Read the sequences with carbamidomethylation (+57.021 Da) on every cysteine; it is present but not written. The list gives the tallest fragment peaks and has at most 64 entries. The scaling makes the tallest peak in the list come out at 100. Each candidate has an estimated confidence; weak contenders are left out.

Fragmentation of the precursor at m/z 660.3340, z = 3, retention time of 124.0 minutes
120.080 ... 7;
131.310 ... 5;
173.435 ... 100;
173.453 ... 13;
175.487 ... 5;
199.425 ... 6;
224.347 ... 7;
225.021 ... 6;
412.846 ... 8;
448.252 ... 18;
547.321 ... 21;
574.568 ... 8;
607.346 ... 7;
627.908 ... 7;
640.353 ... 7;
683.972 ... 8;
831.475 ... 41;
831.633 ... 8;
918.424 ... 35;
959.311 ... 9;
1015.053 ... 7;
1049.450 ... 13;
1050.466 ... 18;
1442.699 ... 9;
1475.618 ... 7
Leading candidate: FRPEICDMVGNLVSVSR 0.90
Modifications: only the fixed ones
Chemical formula: C84H139N25O26S2
Mass error: +1.9 ppm
Cleavages seen: 5 of 16
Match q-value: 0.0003
Protein match: Dynein axonemal heavy chain 8 (Dnah8, Q91XQ0)
Residues: 2862-2878
Precursor neutral mass: 1977.980 Da
Order not shown by the fragments: F1-D7, G10-L12, S14-R17
Ion assignments:
120.080 ... 7 Imm-F;
131.310 ... 5 ?;
173.435 ... 100 ?;
173.453 ... 13 ?;
175.487 ... 5 ?;
199.425 ... 6 ?;
224.347 ... 7 ?;
225.021 ... 6 ?;
412.846 ... 8 ?;
448.252 ... 18 y4;
547.321 ... 21 y5;
574.568 ... 8 ?;
607.346 ... 7 ?;
627.908 ... 7 ?;
640.353 ... 7 ?;
683.972 ... 8 ?;
831.475 ... 41 y8;
831.633 ... 8 ?;
918.424 ... 35 b7;
959.311 ... 9 ?;
1015.053 ... 7 ?;
1049.450 ... 13 b8;
1050.466 ... 18 ?;
1442.699 ... 9 ?;
1475.618 ... 7 ?

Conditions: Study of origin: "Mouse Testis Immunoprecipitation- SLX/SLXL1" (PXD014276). In terms of species, the sample is from Mus musculus. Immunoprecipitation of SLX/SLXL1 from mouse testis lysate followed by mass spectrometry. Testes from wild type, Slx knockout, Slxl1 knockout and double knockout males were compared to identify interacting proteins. Sample details: material: testis lysate; treatment: SLX/SLXL1 antibody immunoprecipitation. Proteins were digested with trypsin. Peptides were fragmented with HCD.